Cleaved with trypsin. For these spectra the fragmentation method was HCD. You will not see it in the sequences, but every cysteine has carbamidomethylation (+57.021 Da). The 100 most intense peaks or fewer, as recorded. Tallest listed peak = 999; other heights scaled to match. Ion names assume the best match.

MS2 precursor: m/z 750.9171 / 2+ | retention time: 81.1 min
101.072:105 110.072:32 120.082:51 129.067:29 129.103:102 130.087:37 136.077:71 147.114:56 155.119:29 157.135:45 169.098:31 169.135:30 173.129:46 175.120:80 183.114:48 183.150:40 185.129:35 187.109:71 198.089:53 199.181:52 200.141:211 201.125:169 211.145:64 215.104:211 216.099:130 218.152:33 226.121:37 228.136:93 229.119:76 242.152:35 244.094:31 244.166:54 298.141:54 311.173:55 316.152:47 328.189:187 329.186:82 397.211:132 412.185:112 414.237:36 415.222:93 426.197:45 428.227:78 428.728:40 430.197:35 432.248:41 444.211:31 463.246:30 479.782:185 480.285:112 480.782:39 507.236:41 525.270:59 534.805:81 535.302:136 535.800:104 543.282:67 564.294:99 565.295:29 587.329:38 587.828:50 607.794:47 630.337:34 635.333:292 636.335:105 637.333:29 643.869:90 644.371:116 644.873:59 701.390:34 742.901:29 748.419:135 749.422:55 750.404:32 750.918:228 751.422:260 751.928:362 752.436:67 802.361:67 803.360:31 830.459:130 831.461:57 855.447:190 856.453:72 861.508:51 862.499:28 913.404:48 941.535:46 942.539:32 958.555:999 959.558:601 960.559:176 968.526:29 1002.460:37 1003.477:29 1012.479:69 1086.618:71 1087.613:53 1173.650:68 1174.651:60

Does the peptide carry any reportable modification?
No, nothing to report.

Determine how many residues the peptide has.
It contains 13 residues.

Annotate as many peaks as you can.
147.114 -> y1, 463.246 -> y3, 564.294 -> y4, 635.333 -> y5, 748.419 -> y6, 861.508 -> y7, 958.555 -> y8, 479.782 -> y8^2+, 1086.618 -> y9, 1173.650 -> y10, 587.329 -> y10^2+, 643.869 -> y11^2+, 701.390 -> y12^2+, 215.104 -> b2, 328.189 -> b3, 415.222 -> b4, 543.282 -> b5, 129.103 -> y1-18, 130.087 -> y1-17, 941.535 -> y8-17, 534.805 -> y9-18^2+, 535.302 -> y9-17^2+, 397.211 -> b4-18, 525.270 -> b5-18, 187.109 -> a2, 750.918 -> prec^2+, 157.135 -> internal IA-28, 173.129 -> internal LS-28, 183.114 -> internal LS-18, 183.150 -> internal PL-28, 185.129 -> internal IA, 198.089 -> internal SQ-18, 201.125 -> internal LS, 211.145 -> internal PL, 216.099 -> internal SQ, 226.121 -> internal QP, 229.119 -> internal DL, 298.141 -> internal DLS-18, 311.173 -> internal LSQ-18, 316.152 -> internal DLS, 329.186 -> internal LSQ, 444.211 -> internal DLSQ, 101.072 -> Q immonium, 480.285 -> y8^2+ M+1, 480.782 -> y8^2+ M+2, 535.800 -> y9-17^2+ M+1, 565.295 -> y4 M+1, 587.828 -> y10^2+ M+1, 636.335 -> y5 M+1, 637.333 -> y5 M+2, 644.371 -> y11^2+ M+1, 644.873 -> y11^2+ M+2, 749.422 -> y6 M+1, 751.422 -> prec^2+ M+1, 751.928 -> prec^2+ M+2, 752.436 -> prec^2+ M+3, 942.539 -> y8-17 M+1, 959.558 -> y8 M+1, 960.559 -> y8 M+2, 1087.613 -> y9 M+1, 1174.651 -> y10 M+1

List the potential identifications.
VDLSQPLIATCRK [very strong, 99%]